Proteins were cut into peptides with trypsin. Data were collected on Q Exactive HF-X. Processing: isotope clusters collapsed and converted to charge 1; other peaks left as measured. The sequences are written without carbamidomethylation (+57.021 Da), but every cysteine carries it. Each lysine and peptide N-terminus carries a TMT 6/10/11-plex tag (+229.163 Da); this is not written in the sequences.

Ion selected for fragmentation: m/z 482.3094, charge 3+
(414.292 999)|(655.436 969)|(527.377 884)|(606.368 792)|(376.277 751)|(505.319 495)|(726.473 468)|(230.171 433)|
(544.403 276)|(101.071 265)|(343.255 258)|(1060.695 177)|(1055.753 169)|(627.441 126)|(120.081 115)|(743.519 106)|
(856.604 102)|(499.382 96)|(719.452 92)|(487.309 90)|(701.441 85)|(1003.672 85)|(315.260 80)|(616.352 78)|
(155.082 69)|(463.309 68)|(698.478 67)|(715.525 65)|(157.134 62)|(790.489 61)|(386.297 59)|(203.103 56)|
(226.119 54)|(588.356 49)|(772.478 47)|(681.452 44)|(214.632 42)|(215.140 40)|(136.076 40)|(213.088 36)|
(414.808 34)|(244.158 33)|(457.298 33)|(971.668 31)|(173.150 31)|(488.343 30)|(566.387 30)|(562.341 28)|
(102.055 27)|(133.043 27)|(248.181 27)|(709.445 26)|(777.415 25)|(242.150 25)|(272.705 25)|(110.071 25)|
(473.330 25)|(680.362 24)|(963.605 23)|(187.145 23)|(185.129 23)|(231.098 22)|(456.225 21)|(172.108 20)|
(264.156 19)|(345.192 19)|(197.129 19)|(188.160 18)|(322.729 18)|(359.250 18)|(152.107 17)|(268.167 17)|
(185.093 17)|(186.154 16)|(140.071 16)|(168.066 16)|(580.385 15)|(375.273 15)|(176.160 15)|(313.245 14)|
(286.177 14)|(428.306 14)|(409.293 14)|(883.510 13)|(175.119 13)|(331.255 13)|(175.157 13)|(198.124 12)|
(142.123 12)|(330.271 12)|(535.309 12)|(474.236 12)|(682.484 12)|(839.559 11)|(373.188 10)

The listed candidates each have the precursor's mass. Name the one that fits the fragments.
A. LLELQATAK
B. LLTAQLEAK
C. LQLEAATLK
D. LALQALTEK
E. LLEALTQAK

Choose D, LALQALTEK. Ion matches (b and y): 3 for A, 2 for B, 2 for C, 11 for D and 2 for E.

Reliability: 99%
Identified fragments: 376.28 = y1 | 505.32 = y2 | 606.37 = y3 | 719.45 = y4 | 790.49 = y5 | 343.26 = b1 | 414.29 = b2 | 527.38 = b3 | 655.44 = b4 | 726.47 = b5 | 839.56 = b6 | 359.25 = y1-NH3 | 487.31 = y2-H2O | 244.16 = y2-H2O++ | 588.36 = y3-H2O | 701.44 = y4-H2O | 772.48 = y5-H2O | 709.45 = b5-NH3 | 315.26 = a1 | 386.30 = a2 | 499.38 = a3 | 627.44 = a4 | 698.48 = a5 | 157.13 = int(AL-CO) | 185.13 = int(AL) | 187.15 = int(LT-CO) | 197.13 = int(LT-H2O) | 203.10 = int(TE-CO) | 213.09 = int(TE-H2O) | 215.14 = int(LT) | 231.10 = int(TE) | 242.15 = int(LQ) | 268.17 = int(ALT-H2O) | 286.18 = int(ALT) | 101.07 = Q immonium | 102.06 = E immonium | 230.17 = tag ion